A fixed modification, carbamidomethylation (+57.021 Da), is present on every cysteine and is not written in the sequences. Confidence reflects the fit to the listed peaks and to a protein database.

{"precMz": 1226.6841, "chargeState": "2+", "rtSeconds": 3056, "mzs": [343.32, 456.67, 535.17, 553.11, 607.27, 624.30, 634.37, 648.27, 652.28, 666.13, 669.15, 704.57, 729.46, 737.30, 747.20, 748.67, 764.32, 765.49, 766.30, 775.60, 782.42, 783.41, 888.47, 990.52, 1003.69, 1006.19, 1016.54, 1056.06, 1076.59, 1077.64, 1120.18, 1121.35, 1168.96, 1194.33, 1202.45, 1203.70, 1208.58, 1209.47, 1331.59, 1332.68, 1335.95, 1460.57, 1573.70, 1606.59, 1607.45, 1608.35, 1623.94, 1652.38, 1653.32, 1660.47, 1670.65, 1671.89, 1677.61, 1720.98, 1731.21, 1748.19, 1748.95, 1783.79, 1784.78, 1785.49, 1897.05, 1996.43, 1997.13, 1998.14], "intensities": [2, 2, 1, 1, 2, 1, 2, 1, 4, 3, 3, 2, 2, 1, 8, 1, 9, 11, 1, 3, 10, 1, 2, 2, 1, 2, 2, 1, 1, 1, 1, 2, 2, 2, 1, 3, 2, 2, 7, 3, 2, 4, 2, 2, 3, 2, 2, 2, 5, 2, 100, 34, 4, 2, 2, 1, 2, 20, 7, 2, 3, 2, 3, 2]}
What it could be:
  GTAIVNLLPLEEGEQIATM(+15.99)IPVK | very likely, 90%
Formula: C109H186N26O35S | Precursor mass error: +9.9 ppm | Source protein: DNA gyrase subunit A (gyrA, A0ABY6HED1) | Location: 584-606 | Neutral mass: 2451.354 Da | Residues whose order the peaks leave open: G1-N6, P9-L10, E12-Q15, A17-M19, I20-K23
Marked peaks:
652.28 b7-NH3
666.13 y12++
669.15 b7
764.32 b8-H2O
765.49 b8-NH3
766.30 b8-NH3 M+1
782.42 b8
783.41 b8 M+1
888.47 y8
1331.59 y12
1332.68 y12 M+1
1460.57 y13
1670.65 y15
1677.61 b16
1783.79 y16
1784.78 y16 M+1
1897.05 y17
1997.13 b19
1998.14 b19 M+1

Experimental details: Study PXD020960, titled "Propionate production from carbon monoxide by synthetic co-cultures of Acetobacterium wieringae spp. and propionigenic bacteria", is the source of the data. The study's record names Acetobacterium wieringae and Anaerotignum neopropionicum DSM 3847. Sample details: strain: Acetobacterium wieringae strain JM + Anaerotignum neopropionicum DSM 3847; material: cell pellet; treatment: carbon monoxide with 20 mM acetate; medium: basal medium with 1 mM formate, 0.1 g/L yeast extract, 20 mM acetate, CO/N2/CO2 (50:30:20) headspace; time: day 4; extract: SDS lysate, in-gel trypsin digest; fraction: gel slice 1. Peptides were produced with trypsin as the protease. Run on LTQ Orbitrap, fragmented with CID. Fragment masses are of low resolution, good to about 0.5 m/z.